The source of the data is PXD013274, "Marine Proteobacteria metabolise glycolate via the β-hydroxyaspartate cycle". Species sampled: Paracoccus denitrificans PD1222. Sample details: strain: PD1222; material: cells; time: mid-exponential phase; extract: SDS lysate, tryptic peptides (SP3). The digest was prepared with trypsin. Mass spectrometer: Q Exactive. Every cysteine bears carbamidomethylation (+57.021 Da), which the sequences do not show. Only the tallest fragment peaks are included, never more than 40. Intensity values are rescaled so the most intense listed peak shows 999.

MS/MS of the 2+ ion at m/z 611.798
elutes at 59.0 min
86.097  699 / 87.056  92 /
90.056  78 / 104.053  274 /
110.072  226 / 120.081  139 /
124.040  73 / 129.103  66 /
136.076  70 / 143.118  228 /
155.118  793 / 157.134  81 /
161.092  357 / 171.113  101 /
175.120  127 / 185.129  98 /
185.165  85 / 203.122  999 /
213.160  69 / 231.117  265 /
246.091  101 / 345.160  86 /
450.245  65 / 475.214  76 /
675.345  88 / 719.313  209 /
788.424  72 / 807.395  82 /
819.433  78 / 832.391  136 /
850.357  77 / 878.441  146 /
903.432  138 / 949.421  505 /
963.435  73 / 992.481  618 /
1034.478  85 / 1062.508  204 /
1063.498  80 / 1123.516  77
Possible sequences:
  VMNADRFDLAA: 0.99
Modifications: none
Chemical formula: C52H83N15O17S
Calculated monoisotopic mass: 1221.5812 Da
Matched intensity: 64%
Bonds covered: 7 of 10
Protein match: Catalase-peroxidase (katG, A1B4Z0)
Location: 715-725
Species: Paracoccus denitrificans
Ions assigned:
* 86.097 = imm(L/I)
* 87.056 = imm(N)
* 90.056 = y1
* 104.053 = imm(M)
* 120.081 = imm(F)
* 157.134 = internal LA-28
* 161.092 = y2
* 185.129 = internal LA
* 203.122 = a2
* 231.117 = b2
* 246.091 = internal MN
* 345.160 = b3
* 475.214 = b8(2+)
* 675.345 = y6-17
* 807.395 = y7
* 878.441 = y8
* 949.421 = b8
* 992.481 = y9
* 1062.508 = b9
* 1123.516 = y10